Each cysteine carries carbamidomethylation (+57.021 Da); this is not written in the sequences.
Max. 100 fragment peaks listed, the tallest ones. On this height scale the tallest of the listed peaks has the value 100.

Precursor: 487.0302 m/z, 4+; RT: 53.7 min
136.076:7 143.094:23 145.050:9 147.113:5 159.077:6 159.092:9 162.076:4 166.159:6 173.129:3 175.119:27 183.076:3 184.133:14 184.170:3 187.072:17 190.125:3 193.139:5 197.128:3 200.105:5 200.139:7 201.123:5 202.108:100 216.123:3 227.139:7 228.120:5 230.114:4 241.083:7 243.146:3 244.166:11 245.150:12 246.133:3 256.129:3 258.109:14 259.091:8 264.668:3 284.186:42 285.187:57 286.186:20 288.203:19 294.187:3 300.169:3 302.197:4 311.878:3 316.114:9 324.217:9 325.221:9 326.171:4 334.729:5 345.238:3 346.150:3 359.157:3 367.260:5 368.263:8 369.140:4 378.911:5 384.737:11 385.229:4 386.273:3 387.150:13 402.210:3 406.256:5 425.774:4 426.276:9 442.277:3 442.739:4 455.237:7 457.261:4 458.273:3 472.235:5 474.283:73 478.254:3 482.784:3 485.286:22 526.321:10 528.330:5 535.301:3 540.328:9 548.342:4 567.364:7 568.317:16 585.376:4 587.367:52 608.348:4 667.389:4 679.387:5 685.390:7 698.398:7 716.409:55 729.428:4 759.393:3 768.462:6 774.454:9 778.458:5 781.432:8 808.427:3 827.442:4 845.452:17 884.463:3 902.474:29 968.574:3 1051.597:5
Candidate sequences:
* GRPGSIVNISSVVAHGGIPK (fairly high, 90%)
Formula: C85H145N27O25
Theoretical neutral mass: 1944.0905 Da
Bond coverage: 11 of 19
Source protein: Ketoreductase domain-containing protein (Esi_0082_0084, D8LTE4)
Residues: 164-183
Taxon: Ectocarpus siliculosus
Residues the ladder does not order: G1-S5, S11-V12, H15-I18
Peak assignments:
147.113 y1
227.139 y2-NH3
228.120 b5²⁺
244.166 y2
455.237 b5
482.784 y10²⁺
540.328 a6
568.317 b6
608.348 y6
667.389 b7
679.387 y7
778.458 y8
781.432 b8
1051.597 y11
Likely co-fragmented peptide: AGEEIWLR (2+, m/z 487.26): y1 175.119, b3 258.109, y2 288.203, b4 387.150, y3 474.283, y4 587.367, y5 716.409, y6 845.452, y7 902.474

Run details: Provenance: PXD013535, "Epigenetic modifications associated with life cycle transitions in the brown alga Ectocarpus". Sample: Ectocarpus siliculosus. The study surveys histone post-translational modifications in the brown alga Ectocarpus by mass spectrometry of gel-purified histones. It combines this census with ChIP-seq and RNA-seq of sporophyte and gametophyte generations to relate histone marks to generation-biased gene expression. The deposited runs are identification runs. Sample conditions: strain: Ec32; material: histones from isolated nuclei; extract: acid-extracted histones, SDS-PAGE gel band, protease digest. Digestion of the proteins employed trypsin. Instrument: Q Exactive HF-X (fragmentation by HCD).